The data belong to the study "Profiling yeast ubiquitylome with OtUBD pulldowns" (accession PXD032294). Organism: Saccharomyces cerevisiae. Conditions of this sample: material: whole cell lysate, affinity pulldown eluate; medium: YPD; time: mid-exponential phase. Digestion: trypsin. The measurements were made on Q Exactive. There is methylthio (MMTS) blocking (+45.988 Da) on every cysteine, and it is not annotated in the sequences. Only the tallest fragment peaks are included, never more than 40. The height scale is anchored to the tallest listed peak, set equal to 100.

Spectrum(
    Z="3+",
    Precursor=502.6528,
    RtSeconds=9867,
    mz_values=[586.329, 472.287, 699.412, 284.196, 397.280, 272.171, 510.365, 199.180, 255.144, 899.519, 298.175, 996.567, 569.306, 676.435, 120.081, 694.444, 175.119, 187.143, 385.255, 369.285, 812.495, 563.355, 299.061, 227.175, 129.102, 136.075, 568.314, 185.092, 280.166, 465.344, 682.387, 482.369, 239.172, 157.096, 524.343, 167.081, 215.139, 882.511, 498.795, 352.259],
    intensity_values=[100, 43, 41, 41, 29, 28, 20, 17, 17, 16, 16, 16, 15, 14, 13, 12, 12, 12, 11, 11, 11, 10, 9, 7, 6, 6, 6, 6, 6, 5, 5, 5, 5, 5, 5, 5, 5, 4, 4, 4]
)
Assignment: LGILLPSLLNSLPR, 99%
Modified residues: none; Molecular formula: C70H124N18O18; Theoretical neutral mass: 1504.9341 Da; Error: +1.6 ppm; Cleavages seen: 10 of 13; Protein: Importin subunit beta-3 (PSE1, P32337); Position in protein: 216-229; Protein's organism: Saccharomyces cerevisiae; Observed mass: 1504.937 Da; Order taken from the database: L1-I3, P6-S7
Explained peaks:
157.096: int. PS-CO
167.081: int. PS-H2O
175.119: y1
185.092: int. PS
199.180: int. IL-CO
227.175: int. IL
255.144: y2-NH3
272.171: y2
280.166: int. LPS-H2O
284.196: b3
298.175: int. LPS
369.285: a4
385.255: y3
397.280: b4
472.287: y4
482.369: a5
498.795: y9²⁺
510.365: b5
568.314: y5-H2O
569.306: y5-NH3
586.329: y5
676.435: b7-H2O
682.387: y6-NH3
694.444: b7
699.412: y6
812.495: y7